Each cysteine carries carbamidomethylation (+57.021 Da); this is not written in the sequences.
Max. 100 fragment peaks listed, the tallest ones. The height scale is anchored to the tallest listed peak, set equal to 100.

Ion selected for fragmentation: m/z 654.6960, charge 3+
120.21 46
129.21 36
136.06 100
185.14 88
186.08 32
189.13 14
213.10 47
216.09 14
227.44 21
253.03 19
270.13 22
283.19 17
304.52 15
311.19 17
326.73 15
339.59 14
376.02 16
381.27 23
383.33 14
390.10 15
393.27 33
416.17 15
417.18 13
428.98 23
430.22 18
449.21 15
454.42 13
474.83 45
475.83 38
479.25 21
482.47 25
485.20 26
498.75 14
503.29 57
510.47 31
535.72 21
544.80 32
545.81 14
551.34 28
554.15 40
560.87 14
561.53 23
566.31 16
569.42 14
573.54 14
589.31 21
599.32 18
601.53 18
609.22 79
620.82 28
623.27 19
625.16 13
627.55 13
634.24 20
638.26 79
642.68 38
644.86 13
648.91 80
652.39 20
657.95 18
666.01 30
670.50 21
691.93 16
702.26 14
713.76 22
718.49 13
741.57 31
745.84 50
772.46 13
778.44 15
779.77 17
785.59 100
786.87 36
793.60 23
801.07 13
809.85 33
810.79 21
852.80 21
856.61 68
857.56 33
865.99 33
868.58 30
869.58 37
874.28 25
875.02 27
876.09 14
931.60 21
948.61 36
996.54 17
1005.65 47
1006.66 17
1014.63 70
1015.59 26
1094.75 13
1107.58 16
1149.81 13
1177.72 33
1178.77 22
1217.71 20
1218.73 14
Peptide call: IRLVSTADTGYFYVTKK
Estimated confidence: 99%
Next best: none
Monoisotopic mass: 1961.0622 Da; Precursor error: +2.0 ppm; Explained intensity: 38%; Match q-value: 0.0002; Protein: Large ribosomal subunit protein bL33 (rpmG, A9W3L4); Residues: 9-25; Organism: Methylorubrum extorquens; Order taken from the database: I1-L3, F12-K17
Interpreted peaks: 120.21: Imm-F; 129.21: y(1)-18; 136.06: Imm-Y; 383.33: b(3); 393.27: y(6)^2+; 428.98: b(8)^2+; 454.42: a(4); 474.83: y(7)^2+; 482.47: b(4); 503.29: y(8)^2+; 554.15: y(9)^2+; 569.42: b(5); 589.31: b(11)^2+; 648.91: p-18^3+; 670.50: b(6); 741.57: b(7); 785.59: y(6); 856.61: b(8); 857.56: b(8) iso1; 931.60: y(7)-17; 948.61: y(7); 1005.65: y(8); 1006.66: y(8) iso1; 1014.63: b(10); 1015.59: b(10) iso1; 1177.72: b(11); 1178.77: b(11) iso1

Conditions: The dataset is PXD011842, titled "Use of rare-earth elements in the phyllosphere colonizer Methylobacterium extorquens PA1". Sample species: Methylorubrum extorquens PA1. Experimental condition: strain: PA1; material: bacterial cells. Digested with trypsin. The instrument in this experiment was Orbitrap Fusion; ions were fragmented by HCD. The fragment scans are low resolution (about ±0.5 m/z).